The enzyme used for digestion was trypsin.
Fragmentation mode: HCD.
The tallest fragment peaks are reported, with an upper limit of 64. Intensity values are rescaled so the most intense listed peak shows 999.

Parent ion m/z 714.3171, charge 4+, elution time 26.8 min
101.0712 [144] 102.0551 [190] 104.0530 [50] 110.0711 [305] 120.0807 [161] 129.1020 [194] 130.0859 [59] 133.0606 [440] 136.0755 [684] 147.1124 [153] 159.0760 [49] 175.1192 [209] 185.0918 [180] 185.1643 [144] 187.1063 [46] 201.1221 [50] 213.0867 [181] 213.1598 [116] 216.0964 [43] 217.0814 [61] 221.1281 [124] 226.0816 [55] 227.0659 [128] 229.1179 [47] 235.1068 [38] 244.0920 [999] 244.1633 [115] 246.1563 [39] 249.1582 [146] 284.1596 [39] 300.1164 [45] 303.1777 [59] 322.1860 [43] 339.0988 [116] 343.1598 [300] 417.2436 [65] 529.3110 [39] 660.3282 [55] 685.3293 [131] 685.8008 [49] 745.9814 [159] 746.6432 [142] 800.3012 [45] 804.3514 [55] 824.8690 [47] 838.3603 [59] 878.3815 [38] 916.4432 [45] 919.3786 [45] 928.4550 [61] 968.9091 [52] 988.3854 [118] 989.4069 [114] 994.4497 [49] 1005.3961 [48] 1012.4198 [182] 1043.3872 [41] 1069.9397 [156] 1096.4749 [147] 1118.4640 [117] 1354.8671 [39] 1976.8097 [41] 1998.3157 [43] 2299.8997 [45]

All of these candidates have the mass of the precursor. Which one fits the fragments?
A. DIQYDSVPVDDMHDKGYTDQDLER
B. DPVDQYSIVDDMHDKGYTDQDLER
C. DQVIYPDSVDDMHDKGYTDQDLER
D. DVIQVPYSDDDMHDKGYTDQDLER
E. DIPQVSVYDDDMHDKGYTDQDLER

C fits best. Match counts for b and y ions: 8 for A, 8 for B, 13 for C, 7 for D and 7 for E.

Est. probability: 99%
Ion assignments: 244.0920 is b2, 136.0755 is imm Y, 110.0711 is imm H, 343.1598 is b3, 175.1192 is y1, 102.0551 is imm E, 1012.4198 is y17++, 213.0867 is int PD, 185.0918 is int PD-CO, 745.9814 is y19+++, 1069.9397 is y18++, 1096.4749 is y9, 101.0712 is imm Q, 185.1643 is int VI-CO, 227.0659 is b2-NH3, 1118.4640 is y19++, 213.1598 is int VI, 417.2436 is y3, 217.0814 is int TD, 226.0816 is b2-H2O, 660.3282 is y5, 804.3514 is y13++, 968.9091 is y16++, 201.1221 is int DL-CO, 104.0530 is imm M, 229.1179 is int DL, 187.1063 is int SV, 300.1164 is int PDS, 919.3786 is y15++, 216.0964 is a2